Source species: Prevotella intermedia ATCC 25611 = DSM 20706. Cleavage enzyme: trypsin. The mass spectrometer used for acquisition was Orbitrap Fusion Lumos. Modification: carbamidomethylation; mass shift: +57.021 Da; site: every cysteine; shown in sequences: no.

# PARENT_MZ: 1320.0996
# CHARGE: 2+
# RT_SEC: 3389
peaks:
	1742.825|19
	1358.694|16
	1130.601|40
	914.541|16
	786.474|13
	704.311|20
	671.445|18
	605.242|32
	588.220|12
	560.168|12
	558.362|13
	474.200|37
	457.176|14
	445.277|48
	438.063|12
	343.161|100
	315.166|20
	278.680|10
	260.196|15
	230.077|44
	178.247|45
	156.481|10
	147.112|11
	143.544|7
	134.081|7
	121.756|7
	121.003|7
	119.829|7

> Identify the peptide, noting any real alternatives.
DNIMMVEGEM(ox)DEVSEQDLINALK - 0.99

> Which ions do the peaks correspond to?
147.112 → y1
230.077 → b2
260.196 → y2
315.166 → a3
343.161 → b3
445.277 → y4
457.176 → b4-NH3
474.200 → b4
558.362 → y5
588.220 → b5-NH3
605.242 → b5
671.445 → y6
704.311 → b6
786.474 → y7
914.541 → y8
1130.601 → y10

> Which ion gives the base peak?
m/z 343.161 = b3; the first 3 residues (DNI), charge 1+.